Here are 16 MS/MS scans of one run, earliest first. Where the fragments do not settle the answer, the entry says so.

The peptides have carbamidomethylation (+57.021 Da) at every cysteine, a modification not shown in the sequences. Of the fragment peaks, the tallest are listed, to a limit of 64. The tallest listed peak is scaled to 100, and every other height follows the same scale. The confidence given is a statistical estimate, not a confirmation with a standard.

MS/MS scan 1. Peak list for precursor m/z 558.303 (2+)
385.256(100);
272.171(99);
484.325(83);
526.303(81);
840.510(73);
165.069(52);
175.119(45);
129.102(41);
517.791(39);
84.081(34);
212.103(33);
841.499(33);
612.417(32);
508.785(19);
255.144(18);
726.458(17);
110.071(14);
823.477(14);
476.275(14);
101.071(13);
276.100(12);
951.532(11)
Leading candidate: M[+15.9949]QNNKVLPR
ID confidence: high, 99%
Runners-up: none
PTMs: oxidation on M1
Molecular formula: C46H82N16O14S
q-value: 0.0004
Peaks accounted for: 84.081 [imm. K-NH3], 101.071 [imm. Q], 175.119 [y1], 212.103 [b2-CH4SO], 255.144 [y2-NH3], 272.171 [y2], 276.100 [b2], 385.256 [y3], 476.275 [y8-NH3²⁺], 484.325 [y4], 526.303 [parent-CH4SO²⁺], 612.417 [y5], 726.458 [y6], 823.477 [y7-NH3], 840.510 [y7], 951.532 [y8-NH3]

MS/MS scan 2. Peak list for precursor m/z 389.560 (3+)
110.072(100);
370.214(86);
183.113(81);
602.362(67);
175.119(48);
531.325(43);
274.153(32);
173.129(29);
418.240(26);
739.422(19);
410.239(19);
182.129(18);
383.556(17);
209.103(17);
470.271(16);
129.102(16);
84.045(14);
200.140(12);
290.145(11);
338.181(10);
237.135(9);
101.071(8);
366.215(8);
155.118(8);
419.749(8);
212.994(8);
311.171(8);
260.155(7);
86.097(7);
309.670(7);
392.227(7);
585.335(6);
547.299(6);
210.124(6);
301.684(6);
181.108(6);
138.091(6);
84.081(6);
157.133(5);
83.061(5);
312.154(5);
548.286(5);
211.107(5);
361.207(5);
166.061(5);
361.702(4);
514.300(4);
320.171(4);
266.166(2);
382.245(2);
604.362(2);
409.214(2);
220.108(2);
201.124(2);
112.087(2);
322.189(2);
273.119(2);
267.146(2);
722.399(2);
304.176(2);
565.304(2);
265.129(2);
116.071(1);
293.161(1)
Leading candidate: QVTVHALKDR
ID confidence: high, 99%
Runners-up: none
PTMs: none
Molecular formula: C50H87N17O15
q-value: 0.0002
Peaks accounted for: 84.045 [imm. Q-NH3], 84.081 [imm. K-NH3], 86.097 [imm. L/I], 101.071 [a1], 110.072 [imm. H], 112.087 [imm. R-NH3], 173.129 [internal-VT-CO], 175.119 [y1], 181.108 [internal-HA-CO], 183.113 [internal-VT-H2O], 200.140 [a2], 201.124 [internal-VT], 209.103 [internal-HA], 210.124 [b2-H2O], 211.107 [b2-NH3], 237.135 [internal-VH], 266.166 [y4²⁺], 273.119 [y2-NH3], 274.153 [b5-H2O²⁺], 290.145 [y2], 301.684 [y5²⁺], 309.670 [b6-H2O²⁺], 311.171 [b3-H2O], 312.154 [b3-NH3], 320.171 [internal-TVH-H2O], 322.189 [internal-HAL], 338.181 [internal-TVH], 361.207 [y6-H2O²⁺], 361.702 [y6-NH3²⁺], 366.215 [b7-H2O²⁺], 370.214 [y6²⁺], 383.556 [parent-H2O³⁺], 410.239 [b4-H2O], 418.240 [y3], 419.749 [y7²⁺], 470.271 [y8²⁺], 514.300 [y4-NH3], 531.325 [y4], 547.299 [b5-H2O], 548.286 [b5-NH3], 565.304 [b5], 585.335 [y5-NH3], 602.362 [y5], 722.399 [y6-NH3], 739.422 [y6]

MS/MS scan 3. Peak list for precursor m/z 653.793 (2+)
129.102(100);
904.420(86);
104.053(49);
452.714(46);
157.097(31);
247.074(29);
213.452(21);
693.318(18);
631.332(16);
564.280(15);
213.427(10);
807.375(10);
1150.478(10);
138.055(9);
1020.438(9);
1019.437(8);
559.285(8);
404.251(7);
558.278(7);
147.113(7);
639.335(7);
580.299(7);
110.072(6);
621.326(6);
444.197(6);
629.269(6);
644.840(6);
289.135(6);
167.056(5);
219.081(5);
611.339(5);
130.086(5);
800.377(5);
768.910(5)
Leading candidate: GVMDPNECKEK
ID confidence: high, 99%
Runners-up: none
PTMs: only the fixed ones
Molecular formula: C52H87N15O20S2
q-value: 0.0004
Peaks accounted for: 104.053 [imm. M], 129.102 [a2], 130.086 [y1-NH3], 147.113 [y1], 157.097 [b2], 219.081 [internal-MD-CO], 247.074 [internal-MD], 289.135 [internal-CK], 404.251 [y3], 444.197 [y7-NH3²⁺], 452.714 [y7²⁺], 564.280 [y4], 629.269 [internal-PNECK], 693.318 [y5], 807.375 [y6], 904.420 [y7], 1019.437 [y8], 1020.438 [y8 iso1], 1150.478 [y9]

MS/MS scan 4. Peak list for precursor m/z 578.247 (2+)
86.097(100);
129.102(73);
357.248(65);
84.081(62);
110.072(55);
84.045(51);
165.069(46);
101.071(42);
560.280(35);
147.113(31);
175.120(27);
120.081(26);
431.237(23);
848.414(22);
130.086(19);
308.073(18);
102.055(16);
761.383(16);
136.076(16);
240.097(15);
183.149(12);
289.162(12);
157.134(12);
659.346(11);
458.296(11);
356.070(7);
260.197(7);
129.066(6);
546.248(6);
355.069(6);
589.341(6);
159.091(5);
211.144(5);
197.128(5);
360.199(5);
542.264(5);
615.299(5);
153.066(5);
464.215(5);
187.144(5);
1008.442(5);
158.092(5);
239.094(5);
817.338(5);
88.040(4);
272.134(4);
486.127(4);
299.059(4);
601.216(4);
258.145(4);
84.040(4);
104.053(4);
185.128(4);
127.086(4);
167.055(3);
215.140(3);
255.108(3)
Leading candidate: M[+15.9949]CSGDMTPLK
ID confidence: high, 99%
Runners-up: none
PTMs: oxidation on M1
Molecular formula: C45H78N12O17S3
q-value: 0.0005
Peaks accounted for: 84.081 [imm. K-NH3], 86.097 [imm. L/I], 88.040 [imm. D], 104.053 [imm. M], 129.102 [y1-H2O], 130.086 [y1-NH3], 147.113 [y1], 260.197 [y2], 308.073 [b2], 357.248 [y3], 458.296 [y4], 546.248 [parent-CH4SO²⁺], 589.341 [y5], 761.383 [y7], 848.414 [y8], 1008.442 [y9]

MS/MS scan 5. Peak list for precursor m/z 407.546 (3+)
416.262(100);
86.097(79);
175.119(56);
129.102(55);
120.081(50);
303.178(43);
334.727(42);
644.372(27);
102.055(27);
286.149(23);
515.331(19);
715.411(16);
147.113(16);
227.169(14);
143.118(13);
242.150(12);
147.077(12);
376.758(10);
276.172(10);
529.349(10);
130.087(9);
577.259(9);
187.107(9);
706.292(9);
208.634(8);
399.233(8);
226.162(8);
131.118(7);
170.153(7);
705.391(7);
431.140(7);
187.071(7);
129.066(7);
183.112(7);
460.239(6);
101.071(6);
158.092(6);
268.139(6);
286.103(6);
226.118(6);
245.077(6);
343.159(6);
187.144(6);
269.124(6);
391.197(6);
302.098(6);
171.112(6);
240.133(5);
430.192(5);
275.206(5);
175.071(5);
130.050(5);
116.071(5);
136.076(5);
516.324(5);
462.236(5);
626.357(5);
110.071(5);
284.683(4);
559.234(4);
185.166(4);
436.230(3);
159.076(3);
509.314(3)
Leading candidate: FKDADEVLQR
ID confidence: high, 98%
Runners-up: none
PTMs: none
Molecular formula: C53H85N15O18
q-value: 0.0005
Peaks accounted for: 86.097 [imm. L/I], 101.071 [imm. Q], 102.055 [imm. E], 120.081 [imm. F], 158.092 [y1-NH3], 159.076 [internal-DA-CO], 175.119 [y1], 187.071 [internal-DA], 208.634 [y3²⁺], 242.150 [internal-LQ], 245.077 [internal-DE], 276.172 [b2], 286.149 [y2-NH3], 302.098 [internal-DAD], 303.178 [y2], 391.197 [b3], 399.233 [y3-NH3], 416.262 [y3], 430.192 [internal-KDAD], 431.140 [internal-DADE], 462.236 [b4], 515.331 [y4], 577.259 [b5], 626.357 [y5-H2O], 644.372 [y5]

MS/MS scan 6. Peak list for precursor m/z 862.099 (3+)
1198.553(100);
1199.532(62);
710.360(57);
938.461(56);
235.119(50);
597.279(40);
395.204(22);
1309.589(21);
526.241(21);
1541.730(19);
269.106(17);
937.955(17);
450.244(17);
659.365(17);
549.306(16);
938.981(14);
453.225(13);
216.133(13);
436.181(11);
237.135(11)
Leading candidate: ASVHMAIPHVSKQPNFKEFCEK
ID confidence: fairly high, 90%
Runners-up: none
PTMs: only the fixed ones
Molecular formula: C115H178N32O32S2
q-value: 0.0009
Peaks accounted for: 216.133 [internal-SK], 235.119 [internal-PH], 237.135 [internal-VH], 269.106 [internal-HM], 395.204 [b4], 436.181 [y3], 453.225 [internal-HMAI], 526.241 [b5], 597.279 [b6], 710.360 [b7], 937.955 [y15²⁺], 1198.553 [y9], 1309.589 [y10-NH3], 1541.730 [y12]

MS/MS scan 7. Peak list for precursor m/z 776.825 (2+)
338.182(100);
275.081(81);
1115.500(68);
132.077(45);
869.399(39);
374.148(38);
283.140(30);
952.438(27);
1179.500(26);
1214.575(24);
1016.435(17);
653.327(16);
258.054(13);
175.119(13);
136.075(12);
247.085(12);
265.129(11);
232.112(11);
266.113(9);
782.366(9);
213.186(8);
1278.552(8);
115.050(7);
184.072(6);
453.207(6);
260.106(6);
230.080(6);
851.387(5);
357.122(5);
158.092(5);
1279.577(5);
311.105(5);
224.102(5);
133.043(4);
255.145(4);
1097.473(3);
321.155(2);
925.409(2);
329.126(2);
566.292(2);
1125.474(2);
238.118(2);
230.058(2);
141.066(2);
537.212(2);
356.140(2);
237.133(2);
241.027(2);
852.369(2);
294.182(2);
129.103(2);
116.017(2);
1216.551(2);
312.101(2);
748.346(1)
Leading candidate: NCVYM[+15.9949]SESLDYR
ID confidence: high, 99%
Runners-up: none
PTMs: oxidation on M5
Molecular formula: C64H97N17O24S2
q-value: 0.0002
Peaks accounted for: 133.043 [imm. C(cam)], 136.075 [imm. Y], 158.092 [y1-NH3], 175.119 [y1], 232.112 [internal-CV-CO], 247.085 [a2], 258.054 [b2-NH3], 260.106 [internal-CV], 275.081 [b2], 311.105 [internal-YM[+15.9949]], 321.155 [y2-NH3], 338.182 [y2], 356.140 [b3-H2O], 357.122 [b3-NH3], 374.148 [b3], 453.207 [y3], 537.212 [b4], 566.292 [y4], 653.327 [y5], 782.366 [y6], 851.387 [y7-H2O], 852.369 [y7-NH3], 869.399 [y7], 952.438 [y8-CH4SO], 1016.435 [y8], 1115.500 [y9-CH4SO], 1179.500 [y9], 1214.575 [y10-CH4SO]

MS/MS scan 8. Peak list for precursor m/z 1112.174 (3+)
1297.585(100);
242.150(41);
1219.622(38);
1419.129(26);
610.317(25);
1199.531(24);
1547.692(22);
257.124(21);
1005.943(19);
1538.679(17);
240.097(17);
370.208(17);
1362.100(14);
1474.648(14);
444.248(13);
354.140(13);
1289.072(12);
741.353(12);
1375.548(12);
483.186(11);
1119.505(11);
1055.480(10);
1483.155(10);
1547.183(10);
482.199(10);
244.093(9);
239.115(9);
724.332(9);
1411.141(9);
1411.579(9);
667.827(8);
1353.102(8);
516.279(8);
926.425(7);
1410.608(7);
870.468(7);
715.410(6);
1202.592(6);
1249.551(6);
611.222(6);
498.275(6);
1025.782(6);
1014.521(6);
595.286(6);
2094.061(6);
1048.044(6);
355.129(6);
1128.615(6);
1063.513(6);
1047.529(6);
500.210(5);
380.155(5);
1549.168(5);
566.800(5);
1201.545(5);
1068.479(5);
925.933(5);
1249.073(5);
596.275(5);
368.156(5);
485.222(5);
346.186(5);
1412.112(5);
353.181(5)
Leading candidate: LQQQNEPVCQVCNCELDSTGSPVTVCRR
ID confidence: high, 99%
Runners-up: none
PTMs: only the fixed ones
Molecular formula: C132H220N44O49S4
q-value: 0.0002
Peaks accounted for: 242.150 [b2], 244.093 [internal-NE], 257.124 [internal-QQ], 346.186 [y5²⁺], 353.181 [b3-NH3], 370.208 [b3], 444.248 [y7²⁺], 485.222 [internal-PVCQ], 500.210 [internal-QQNE], 516.279 [y9²⁺], 566.800 [y10²⁺], 595.286 [b5-NH3], 610.317 [y11²⁺], 667.827 [y12²⁺], 724.332 [b6-NH3], 741.353 [b6], 870.468 [y7-NH3], 925.933 [y16²⁺], 1005.943 [y17²⁺], 1014.521 [y9-NH3], 1055.480 [y18²⁺], 1119.505 [y19²⁺], 1199.531 [y20²⁺], 1202.592 [y11-NH3], 1219.622 [y11], 1289.072 [y22-NH3²⁺], 1297.585 [y22²⁺], 1353.102 [y23-H2O²⁺], 1362.100 [y23²⁺], 1410.608 [y24-NH3²⁺], 1419.129 [y24²⁺], 1474.648 [y25-NH3²⁺], 1483.155 [y25²⁺], 1538.679 [y26-NH3²⁺], 1547.183 [y26²⁺], 1547.692 [y26²⁺ iso1]

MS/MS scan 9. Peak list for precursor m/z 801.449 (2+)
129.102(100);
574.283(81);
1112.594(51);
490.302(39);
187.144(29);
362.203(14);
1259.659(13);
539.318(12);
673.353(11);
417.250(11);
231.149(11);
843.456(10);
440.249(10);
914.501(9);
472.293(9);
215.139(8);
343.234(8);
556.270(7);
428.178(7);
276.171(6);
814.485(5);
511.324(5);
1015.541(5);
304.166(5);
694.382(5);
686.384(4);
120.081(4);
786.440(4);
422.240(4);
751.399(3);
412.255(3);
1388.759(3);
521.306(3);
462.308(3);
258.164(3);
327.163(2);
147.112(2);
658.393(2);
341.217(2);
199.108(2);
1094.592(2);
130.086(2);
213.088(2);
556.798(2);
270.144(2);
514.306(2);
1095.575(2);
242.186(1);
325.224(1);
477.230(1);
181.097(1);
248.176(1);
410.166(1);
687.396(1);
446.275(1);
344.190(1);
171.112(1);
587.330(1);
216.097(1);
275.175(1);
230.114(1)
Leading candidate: TIKFPTAGLVPDSQK
ID confidence: high, 99%
Runners-up: none
PTMs: none
Molecular formula: C73H120N18O22
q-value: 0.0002
Peaks accounted for: 120.081 [imm. F], 129.102 [y1-H2O], 130.086 [y1-NH3], 147.112 [y1], 171.112 [internal-GL], 181.097 [internal-PT-H2O], 187.144 [a2], 199.108 [internal-PT], 213.088 [internal-PD], 215.139 [b2], 216.097 [internal-SQ], 230.114 [internal-TAG], 242.186 [internal-IK], 248.176 [internal-KF-CO], 270.144 [internal-PTA], 276.171 [internal-KF], 325.224 [b3-H2O], 327.163 [internal-PTAG], 341.217 [internal-AGLV], 343.234 [b3], 344.190 [y3-H2O], 362.203 [y3], 428.178 [internal-PDSQ], 440.249 [internal-PTAGL], 462.308 [a4], 472.293 [b4-H2O], 477.230 [y4], 490.302 [b4], 539.318 [internal-PTAGLV], 556.270 [y5-H2O], 556.798 [y11²⁺], 574.283 [y5], 673.353 [y6], 694.382 [y13²⁺], 786.440 [y7], 843.456 [y8], 914.501 [y9], 1015.541 [y10], 1094.592 [y11-H2O], 1095.575 [y11-NH3], 1112.594 [y11], 1259.659 [y12]

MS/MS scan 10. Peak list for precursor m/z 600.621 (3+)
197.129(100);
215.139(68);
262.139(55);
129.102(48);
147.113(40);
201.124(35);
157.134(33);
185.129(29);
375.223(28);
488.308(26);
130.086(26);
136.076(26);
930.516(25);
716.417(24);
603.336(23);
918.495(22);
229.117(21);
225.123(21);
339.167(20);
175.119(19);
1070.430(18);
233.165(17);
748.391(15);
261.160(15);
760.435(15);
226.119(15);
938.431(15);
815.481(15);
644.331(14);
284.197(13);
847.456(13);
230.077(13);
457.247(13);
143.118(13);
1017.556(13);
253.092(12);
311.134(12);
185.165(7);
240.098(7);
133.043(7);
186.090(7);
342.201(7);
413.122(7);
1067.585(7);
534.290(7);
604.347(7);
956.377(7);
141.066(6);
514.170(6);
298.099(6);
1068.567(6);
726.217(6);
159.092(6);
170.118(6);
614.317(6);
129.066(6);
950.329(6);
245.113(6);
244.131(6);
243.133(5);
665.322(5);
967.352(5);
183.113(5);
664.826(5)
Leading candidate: ELNDTCHDVLDLLDK
ID confidence: high, 99%
Runners-up: none
PTMs: only the fixed ones
Molecular formula: C75H122N20O29S
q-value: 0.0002
Peaks accounted for: 129.102 [y1-H2O], 130.086 [y1-NH3], 133.043 [imm. C(cam)], 147.113 [y1], 215.139 [a2], 225.123 [b2-H2O], 243.133 [b2], 244.131 [y2-H2O], 245.113 [y2-NH3], 262.139 [y2], 339.167 [b3-H2O], 342.201 [internal-LDL], 375.223 [y3], 413.122 [internal-CHD], 457.247 [y8-NH3²⁺], 488.308 [y4], 514.170 [internal-DTCH], 534.290 [y9²⁺], 603.336 [y5], 664.826 [y11²⁺], 665.322 [y11²⁺ iso1], 716.417 [y6], 815.481 [y7], 930.516 [y8], 967.352 [b8-H2O], 1067.585 [y9]

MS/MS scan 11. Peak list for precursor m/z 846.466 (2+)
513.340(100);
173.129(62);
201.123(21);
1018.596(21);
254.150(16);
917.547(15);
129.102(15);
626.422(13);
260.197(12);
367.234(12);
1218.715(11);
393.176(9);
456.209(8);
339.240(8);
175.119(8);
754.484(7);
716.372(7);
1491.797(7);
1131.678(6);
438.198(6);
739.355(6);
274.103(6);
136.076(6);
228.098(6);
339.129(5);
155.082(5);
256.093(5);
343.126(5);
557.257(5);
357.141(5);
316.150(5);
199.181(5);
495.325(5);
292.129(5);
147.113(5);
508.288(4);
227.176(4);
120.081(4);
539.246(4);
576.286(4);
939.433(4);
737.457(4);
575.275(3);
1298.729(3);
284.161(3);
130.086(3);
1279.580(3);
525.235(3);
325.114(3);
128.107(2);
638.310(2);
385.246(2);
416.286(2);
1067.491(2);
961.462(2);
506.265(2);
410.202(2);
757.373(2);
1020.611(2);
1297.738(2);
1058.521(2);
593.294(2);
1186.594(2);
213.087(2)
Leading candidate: TVDGTSLTYQIPGVLK
ID confidence: high, 99%
Runners-up: none
PTMs: none
Molecular formula: C76H126N18O25
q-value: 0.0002
Peaks accounted for: 129.102 [y1-H2O], 130.086 [y1-NH3], 136.076 [imm. Y], 147.113 [y1], 155.082 [internal-PG], 173.129 [a2], 201.123 [b2], 254.150 [internal-PGV], 256.093 [internal-DGT-H2O], 260.197 [y2], 274.103 [internal-DGT], 292.129 [internal-YQ], 316.150 [b3], 367.234 [internal-IPGV], 393.176 [internal-TYQ], 416.286 [y4], 456.209 [b5-H2O], 506.265 [internal-LTYQ], 513.340 [y5], 626.422 [y6], 737.457 [y7-NH3], 754.484 [y7], 757.373 [b8-H2O], 917.547 [y8], 1018.596 [y9], 1131.678 [y10], 1218.715 [y11], 1491.797 [y14]

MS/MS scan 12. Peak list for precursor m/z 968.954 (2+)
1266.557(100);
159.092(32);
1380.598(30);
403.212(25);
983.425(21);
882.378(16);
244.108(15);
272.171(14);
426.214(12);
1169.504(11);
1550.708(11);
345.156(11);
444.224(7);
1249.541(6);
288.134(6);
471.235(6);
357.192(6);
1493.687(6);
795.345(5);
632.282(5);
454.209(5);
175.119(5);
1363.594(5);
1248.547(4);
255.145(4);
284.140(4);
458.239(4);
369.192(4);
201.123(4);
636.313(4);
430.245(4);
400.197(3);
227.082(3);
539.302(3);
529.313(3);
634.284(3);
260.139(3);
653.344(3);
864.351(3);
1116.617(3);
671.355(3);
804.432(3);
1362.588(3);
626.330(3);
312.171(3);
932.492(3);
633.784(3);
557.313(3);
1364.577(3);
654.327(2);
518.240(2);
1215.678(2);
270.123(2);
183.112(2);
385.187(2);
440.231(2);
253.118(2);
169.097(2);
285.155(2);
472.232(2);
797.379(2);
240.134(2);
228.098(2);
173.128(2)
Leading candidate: VTWGLNPWTSYNDMPR
ID confidence: high, 99%
Runners-up: none
PTMs: none
Molecular formula: C88H125N23O25S
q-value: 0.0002
Peaks accounted for: 159.092 [imm. W], 173.128 [a2], 175.119 [y1], 183.112 [b2-H2O], 201.123 [b2], 244.108 [internal-WG], 255.145 [y2-NH3], 260.139 [internal-TW-CO], 270.123 [internal-TW-H2O], 272.171 [y2], 284.140 [internal-PW], 285.155 [internal-GLN], 288.134 [internal-TW], 345.156 [internal-TWG], 357.192 [internal-WGL], 369.192 [b3-H2O], 385.187 [internal-PWT], 403.212 [y3], 426.214 [b4-H2O], 444.224 [b4], 458.239 [internal-TWGL], 471.235 [internal-WGLN], 518.240 [y4], 529.313 [a5], 539.302 [b5-H2O], 557.313 [b5], 632.282 [y5], 633.784 [y10²⁺], 634.284 [y10²⁺ iso1], 653.344 [b6-H2O], 654.327 [b6-NH3], 671.355 [b6], 795.345 [y6], 882.378 [y7], 983.425 [y8], 1169.504 [y9], 1248.547 [y10-H2O], 1249.541 [y10-NH3], 1266.557 [y10], 1362.588 [y11-H2O], 1363.594 [y11-H2O iso1], 1380.598 [y11], 1493.687 [y12], 1550.708 [y13]

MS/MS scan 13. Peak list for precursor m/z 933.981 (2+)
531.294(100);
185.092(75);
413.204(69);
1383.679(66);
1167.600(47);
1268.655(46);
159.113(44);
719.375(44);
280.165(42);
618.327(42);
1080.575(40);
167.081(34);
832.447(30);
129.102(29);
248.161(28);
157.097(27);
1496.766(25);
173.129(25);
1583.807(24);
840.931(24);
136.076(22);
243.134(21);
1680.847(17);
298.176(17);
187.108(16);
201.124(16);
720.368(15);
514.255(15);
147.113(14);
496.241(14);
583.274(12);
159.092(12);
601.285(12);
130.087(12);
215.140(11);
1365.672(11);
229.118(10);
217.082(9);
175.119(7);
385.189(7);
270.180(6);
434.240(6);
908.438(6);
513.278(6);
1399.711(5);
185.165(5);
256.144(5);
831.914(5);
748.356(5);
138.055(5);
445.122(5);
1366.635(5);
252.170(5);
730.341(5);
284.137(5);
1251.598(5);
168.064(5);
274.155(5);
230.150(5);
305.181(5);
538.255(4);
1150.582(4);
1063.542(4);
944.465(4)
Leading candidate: SVPSIDTSFTLTSPWTK
ID confidence: high, 99%
Runners-up: none
PTMs: none
Molecular formula: C85H131N19O28
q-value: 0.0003
Peaks accounted for: 129.102 [y1-H2O], 130.087 [y1-NH3], 147.113 [y1], 157.097 [internal-PS-CO], 159.092 [imm. W], 159.113 [a2], 167.081 [internal-PS-H2O], 173.129 [internal-SI-CO], 185.092 [internal-PS], 187.108 [b2], 201.124 [internal-SI], 215.140 [internal-TL], 217.082 [internal-DT], 229.118 [internal-ID], 230.150 [y2-H2O], 248.161 [y2], 280.165 [internal-PSI-H2O], 298.176 [internal-PSI], 385.189 [internal-PWT], 413.204 [internal-PSID], 434.240 [y3], 513.278 [y4-H2O], 514.255 [internal-PSIDT], 531.294 [y4], 601.285 [internal-PSIDTS], 618.327 [y5], 719.375 [y6], 840.931 [y15²⁺], 1063.542 [y9-NH3], 1080.575 [y9], 1150.582 [y10-NH3], 1167.600 [y10], 1268.655 [y11], 1365.672 [y12-H2O], 1383.679 [y12], 1496.766 [y13], 1583.807 [y14], 1680.847 [y15]

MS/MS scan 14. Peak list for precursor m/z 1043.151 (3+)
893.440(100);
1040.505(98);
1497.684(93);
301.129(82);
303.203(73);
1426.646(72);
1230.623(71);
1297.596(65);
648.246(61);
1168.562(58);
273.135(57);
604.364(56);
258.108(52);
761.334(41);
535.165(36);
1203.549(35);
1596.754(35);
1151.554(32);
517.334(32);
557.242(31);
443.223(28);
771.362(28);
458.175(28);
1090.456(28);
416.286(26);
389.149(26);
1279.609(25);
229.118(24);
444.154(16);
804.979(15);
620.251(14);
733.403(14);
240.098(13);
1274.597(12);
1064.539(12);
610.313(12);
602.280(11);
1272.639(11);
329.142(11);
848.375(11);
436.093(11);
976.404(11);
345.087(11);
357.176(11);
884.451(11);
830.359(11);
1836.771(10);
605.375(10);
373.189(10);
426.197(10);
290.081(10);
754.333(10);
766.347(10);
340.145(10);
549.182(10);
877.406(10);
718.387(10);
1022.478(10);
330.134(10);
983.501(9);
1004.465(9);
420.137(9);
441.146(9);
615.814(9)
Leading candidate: IDCCVLSGANLAQEVAEEQFCESTLGVK
ID confidence: high, 99%
Runners-up: none
PTMs: only the fixed ones
Molecular formula: C130H211N35O48S3
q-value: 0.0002
Peaks accounted for: 229.118 [b2], 240.098 [internal-QE-H2O], 258.108 [internal-QE], 290.081 [internal-CE], 303.203 [y3], 329.142 [internal-AQE], 357.176 [internal-QEV], 373.189 [internal-CVL], 389.149 [b3], 416.286 [y4], 420.137 [internal-CCV], 436.093 [internal-DCC], 517.334 [y5], 535.165 [internal-DCCV], 549.182 [b4], 604.364 [y6], 620.251 [a5], 648.246 [b5], 733.403 [y7], 761.334 [b6], 830.359 [b7-H2O], 893.440 [y8], 1040.505 [y9], 1090.456 [b10], 1168.562 [y10], 1203.549 [b11], 1274.597 [b12], 1279.609 [y11-H2O], 1297.596 [y11], 1426.646 [y12], 1497.684 [y13], 1596.754 [y14]

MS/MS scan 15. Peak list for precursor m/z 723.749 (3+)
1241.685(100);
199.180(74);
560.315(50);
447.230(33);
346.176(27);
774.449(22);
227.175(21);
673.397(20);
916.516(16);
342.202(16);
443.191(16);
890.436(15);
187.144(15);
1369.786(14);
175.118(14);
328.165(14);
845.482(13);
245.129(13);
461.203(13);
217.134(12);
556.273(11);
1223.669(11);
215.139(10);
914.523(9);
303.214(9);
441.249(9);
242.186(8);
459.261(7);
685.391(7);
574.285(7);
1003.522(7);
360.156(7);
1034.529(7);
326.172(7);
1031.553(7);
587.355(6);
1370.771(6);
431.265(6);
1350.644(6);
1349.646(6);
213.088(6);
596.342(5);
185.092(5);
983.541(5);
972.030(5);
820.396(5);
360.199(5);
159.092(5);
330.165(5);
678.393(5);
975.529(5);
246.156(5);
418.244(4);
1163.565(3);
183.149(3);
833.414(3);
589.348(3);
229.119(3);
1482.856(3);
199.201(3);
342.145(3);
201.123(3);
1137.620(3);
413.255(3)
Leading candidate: IIDPFTLKPLDAATILSNAR
ID confidence: high, 99%
Runners-up: none
PTMs: none
Molecular formula: C99H165N25O29
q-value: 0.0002
Peaks accounted for: 175.118 [y1], 185.092 [internal-DP-CO], 187.144 [internal-TL-CO], 199.180 [a2], 201.123 [internal-LS], 213.088 [internal-DP], 215.139 [internal-TL], 217.134 [internal-PF-CO], 227.175 [b2], 229.119 [internal-ID], 242.186 [internal-LK], 245.129 [internal-PF], 246.156 [y2], 326.172 [internal-IDP], 328.165 [internal-PFT-H2O], 342.202 [b3], 346.176 [internal-PFT], 360.156 [internal-DPF], 360.199 [y3], 447.230 [y4], 459.261 [internal-PFTL], 461.203 [internal-DPFT], 560.315 [y5], 587.355 [internal-PFTLK], 673.397 [y6], 685.391 [y13²⁺], 774.449 [y7], 845.482 [y8], 914.523 [y17²⁺], 916.516 [y9], 972.030 [y18²⁺], 1031.553 [y10], 1223.669 [y12-H2O], 1241.685 [y12], 1369.786 [y13], 1482.856 [y14]

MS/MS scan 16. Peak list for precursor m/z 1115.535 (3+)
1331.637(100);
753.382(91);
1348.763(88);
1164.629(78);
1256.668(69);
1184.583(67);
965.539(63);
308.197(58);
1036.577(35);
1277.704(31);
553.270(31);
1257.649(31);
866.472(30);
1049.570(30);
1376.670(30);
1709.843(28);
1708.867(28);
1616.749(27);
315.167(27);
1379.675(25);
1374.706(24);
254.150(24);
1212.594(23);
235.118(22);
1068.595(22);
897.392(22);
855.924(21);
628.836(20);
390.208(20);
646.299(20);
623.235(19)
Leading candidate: MTQIM[+15.9949]FETFNCPAM[+15.9949]YVAIQAVLSLYASGR
ID confidence: low, 55%
Runners-up: M[+15.9949]TQIMFETFNCPAM[+15.9949]YVAIQAVLSLYASGR [very low, 20%]; M[+15.9949]TQIM[+15.9949]FETFNCPAMYVAIQAVLSLYASGR [very low, 15%]
Localization is not certain.
Peaks accounted for for the first candidate: 390.208 [y4], 553.270 [y5], 753.382 [y7], 866.472 [y8], 897.392 [b7], 965.539 [y9], 1036.577 [y10], 1164.629 [y11], 1277.704 [y12], 1348.763 [y13]

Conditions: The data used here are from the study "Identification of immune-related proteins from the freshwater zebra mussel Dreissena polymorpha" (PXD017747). The specimen is from Dreissena polymorpha. Cleavage enzyme: trypsin. What were the spectra measured on? Q Exactive HF.